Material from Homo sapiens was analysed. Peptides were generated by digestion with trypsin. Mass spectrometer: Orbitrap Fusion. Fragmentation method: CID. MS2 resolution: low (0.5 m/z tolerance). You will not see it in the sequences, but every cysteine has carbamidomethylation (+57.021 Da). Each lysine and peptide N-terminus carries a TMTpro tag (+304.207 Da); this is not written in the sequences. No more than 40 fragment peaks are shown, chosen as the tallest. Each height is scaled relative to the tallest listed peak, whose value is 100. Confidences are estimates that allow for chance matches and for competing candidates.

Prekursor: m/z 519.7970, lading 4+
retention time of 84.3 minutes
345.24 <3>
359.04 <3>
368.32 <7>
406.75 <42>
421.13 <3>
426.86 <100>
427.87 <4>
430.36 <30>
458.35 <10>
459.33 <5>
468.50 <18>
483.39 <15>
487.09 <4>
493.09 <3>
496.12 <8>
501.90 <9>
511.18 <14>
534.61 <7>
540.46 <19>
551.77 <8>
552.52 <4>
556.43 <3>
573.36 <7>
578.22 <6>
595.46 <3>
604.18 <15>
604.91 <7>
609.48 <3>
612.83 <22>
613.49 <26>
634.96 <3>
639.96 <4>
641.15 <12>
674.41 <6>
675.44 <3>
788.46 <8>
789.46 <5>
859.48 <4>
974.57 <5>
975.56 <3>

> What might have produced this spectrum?
KDLHDANTDLIGR - almost certain

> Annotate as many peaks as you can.
y3 = 345.24 | y4 = 458.35 | y5 = 573.36 | y6 = 674.41 | y7 = 788.46 | y8 = 859.48 | y8++ = 430.36 | y9 = 974.57 | y11++ = 612.83 | b2++ = 426.86 | b3++ = 483.39 | b5++ = 609.48 | b7+++ = 468.50 | b9+++ = 540.46 | y6 13C = 675.44 | y7 13C = 789.46 | y9 13C = 975.56